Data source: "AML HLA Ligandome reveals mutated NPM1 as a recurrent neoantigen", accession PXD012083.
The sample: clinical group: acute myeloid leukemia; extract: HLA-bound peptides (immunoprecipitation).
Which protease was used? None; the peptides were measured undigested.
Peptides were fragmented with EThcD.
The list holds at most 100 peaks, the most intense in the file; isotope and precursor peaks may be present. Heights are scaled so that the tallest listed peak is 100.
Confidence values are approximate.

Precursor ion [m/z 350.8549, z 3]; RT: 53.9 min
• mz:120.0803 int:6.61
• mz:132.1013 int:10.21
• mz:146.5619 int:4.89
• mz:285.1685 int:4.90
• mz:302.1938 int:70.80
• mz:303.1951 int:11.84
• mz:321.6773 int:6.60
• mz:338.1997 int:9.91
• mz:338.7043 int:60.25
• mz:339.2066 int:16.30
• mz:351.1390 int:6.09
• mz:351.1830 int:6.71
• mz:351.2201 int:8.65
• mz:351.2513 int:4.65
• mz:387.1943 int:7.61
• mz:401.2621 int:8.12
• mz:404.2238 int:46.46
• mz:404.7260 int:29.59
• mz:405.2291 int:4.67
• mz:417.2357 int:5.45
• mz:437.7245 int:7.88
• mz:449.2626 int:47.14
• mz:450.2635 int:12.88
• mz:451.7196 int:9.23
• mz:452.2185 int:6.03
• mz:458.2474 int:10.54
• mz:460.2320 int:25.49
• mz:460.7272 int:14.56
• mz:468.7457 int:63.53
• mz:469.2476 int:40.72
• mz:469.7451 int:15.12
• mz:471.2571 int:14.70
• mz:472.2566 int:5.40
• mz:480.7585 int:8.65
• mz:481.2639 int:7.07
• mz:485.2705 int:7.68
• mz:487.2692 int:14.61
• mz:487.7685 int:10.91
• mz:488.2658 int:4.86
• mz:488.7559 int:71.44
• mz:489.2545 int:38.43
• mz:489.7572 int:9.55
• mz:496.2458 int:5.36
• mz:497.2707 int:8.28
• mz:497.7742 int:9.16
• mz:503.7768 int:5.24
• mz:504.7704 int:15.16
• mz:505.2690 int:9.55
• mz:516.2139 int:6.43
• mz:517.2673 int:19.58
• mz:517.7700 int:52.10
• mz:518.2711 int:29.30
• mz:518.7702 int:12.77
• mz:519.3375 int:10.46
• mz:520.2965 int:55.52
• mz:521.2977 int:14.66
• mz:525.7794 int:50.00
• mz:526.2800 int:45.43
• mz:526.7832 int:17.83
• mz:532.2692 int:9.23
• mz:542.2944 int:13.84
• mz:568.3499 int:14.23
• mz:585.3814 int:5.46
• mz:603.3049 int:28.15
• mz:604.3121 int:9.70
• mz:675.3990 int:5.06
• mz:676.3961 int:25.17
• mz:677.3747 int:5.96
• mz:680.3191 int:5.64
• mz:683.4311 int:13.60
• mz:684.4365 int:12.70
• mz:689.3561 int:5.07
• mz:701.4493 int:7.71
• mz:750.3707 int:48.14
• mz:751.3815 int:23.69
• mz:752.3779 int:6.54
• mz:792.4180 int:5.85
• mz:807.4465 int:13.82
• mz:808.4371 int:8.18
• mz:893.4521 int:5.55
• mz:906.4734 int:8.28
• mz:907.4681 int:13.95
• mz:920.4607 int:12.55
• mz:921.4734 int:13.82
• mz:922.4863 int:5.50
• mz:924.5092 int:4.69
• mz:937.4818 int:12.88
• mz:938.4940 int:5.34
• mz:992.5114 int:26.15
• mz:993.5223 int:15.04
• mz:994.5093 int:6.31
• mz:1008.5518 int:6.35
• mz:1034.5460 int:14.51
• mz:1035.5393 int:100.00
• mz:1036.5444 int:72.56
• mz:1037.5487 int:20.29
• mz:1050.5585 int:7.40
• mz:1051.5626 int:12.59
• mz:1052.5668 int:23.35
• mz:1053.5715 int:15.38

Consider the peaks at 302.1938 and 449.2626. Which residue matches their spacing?
The interval measures 147.0688 and matches phenylalanine (F), residue mass 147.0684.

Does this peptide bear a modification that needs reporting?
Nope.

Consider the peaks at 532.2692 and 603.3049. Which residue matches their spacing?
gap=71.0357; residue=alanine (A); residue mass=71.0371

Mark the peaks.
132.1013 y1 +L, 532.2692 z4, 603.3049 z5 +A, 750.3707 z6 +F, 906.4734 z7 +R, 285.1685 b2 +QR, 460.2320 b7++, 302.1938 c2 +QR, 449.2626 c3 +F, 676.3961 c5 +AR, 338.7043 c5++, 807.4465 c6 +M, 404.2238 c6++, 468.7457 c7++ +E, 604.3121 z5+H, 751.3815 z6+H, 321.6773 b5-NH3++, 387.1943 b6-NH3++, 451.7196 b7-NH3++, 525.7794 parent++, 1050.5585 parent, 120.0803 imm F, 303.1951 c2 isotope, 339.2066 c5++ isotope, 404.7260 c6++ isotope, 405.2291 c6++ 2nd isotope, 450.2635 c3 isotope, 452.2185 b7-NH3++ isotope, 469.2476 c7++ isotope, 469.7451 c7++ 2nd isotope, 526.2800 parent++ isotope, 526.7832 parent++ 2nd isotope, 752.3779 z6+H isotope

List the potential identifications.
QRFARMEL [firm, 99%]